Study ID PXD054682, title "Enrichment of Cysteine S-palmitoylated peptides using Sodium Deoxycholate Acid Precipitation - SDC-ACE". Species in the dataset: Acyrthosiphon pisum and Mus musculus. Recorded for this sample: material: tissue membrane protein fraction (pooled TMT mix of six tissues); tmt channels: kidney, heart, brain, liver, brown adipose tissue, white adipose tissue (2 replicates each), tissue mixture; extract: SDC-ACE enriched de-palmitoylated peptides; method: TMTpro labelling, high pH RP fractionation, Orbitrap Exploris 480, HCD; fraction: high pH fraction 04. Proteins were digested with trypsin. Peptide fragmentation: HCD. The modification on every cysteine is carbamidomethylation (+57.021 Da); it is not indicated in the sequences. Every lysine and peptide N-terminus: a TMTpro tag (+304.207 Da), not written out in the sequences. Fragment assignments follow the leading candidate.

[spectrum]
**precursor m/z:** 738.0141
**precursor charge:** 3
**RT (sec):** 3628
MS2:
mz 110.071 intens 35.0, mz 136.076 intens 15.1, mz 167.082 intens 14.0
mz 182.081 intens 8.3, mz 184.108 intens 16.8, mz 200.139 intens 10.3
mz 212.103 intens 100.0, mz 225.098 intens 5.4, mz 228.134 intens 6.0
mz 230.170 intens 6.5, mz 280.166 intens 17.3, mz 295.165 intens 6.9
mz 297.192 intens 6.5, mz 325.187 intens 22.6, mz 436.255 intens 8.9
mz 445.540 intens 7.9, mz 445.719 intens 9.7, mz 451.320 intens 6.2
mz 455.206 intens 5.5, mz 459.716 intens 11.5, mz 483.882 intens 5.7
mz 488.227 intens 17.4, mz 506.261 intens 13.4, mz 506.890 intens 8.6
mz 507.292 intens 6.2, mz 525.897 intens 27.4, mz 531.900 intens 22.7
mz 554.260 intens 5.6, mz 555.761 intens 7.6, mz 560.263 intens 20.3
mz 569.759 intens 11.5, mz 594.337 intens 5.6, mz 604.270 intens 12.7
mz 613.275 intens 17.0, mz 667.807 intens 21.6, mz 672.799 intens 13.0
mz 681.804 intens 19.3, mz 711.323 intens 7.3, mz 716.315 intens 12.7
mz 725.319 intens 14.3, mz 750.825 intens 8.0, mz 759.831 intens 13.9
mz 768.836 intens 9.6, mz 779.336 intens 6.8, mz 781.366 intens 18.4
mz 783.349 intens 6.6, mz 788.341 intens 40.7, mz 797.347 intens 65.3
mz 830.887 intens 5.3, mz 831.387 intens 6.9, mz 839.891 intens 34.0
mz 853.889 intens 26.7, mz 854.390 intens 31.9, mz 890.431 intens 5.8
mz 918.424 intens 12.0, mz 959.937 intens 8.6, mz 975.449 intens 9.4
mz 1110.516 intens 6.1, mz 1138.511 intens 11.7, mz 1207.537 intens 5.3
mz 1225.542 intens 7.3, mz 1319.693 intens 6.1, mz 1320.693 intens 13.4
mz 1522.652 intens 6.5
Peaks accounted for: {"182.081": "y_1 +Y", "295.165": "y_2 +I", "506.261": "y_4 +PN", "436.255": "b_1 +M", "507.292": "b_2 +A", "781.366": "b_5 +CGG", "918.424": "b_6 +H", "459.716": "b_6^2", "975.449": "b_7 +G", "488.227": "b_7^2", "1138.511": "b_8 +Y", "569.759": "b_8^2", "1225.542": "b_9 +S", "613.275": "b_9^2", "681.804": "b_10^2 +H", "725.319": "b_11^2 +S", "768.836": "b_12^2 +S", "797.347": "b_13^2 +G", "853.889": "b_14^2 +I", "1207.537": "b_9-H2O", "604.270": "b_9-H2O^2", "672.799": "b_10-H2O^2", "716.315": "b_11-H2O^2", "759.831": "b_12-H2O^2", "788.341": "b_13-H2O^2", "890.431": "a_6", "1110.516": "a_8", "184.108": "int PN-CO", "200.139": "int NI-CO", "212.103": "int PN", "225.098": "int SH", "228.134": "int NI", "325.187": "int IPN", "110.071": "imm(H)", "136.076": "imm(Y)", "854.390": "b_14^2 M+1"}
Match: MACGGHGYSHSSGIPNIY
Conf.: 99%
Other contenders: none in contention
Share of listed intensity explained: 68%
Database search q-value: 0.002
Observed mass: 2211.020 Da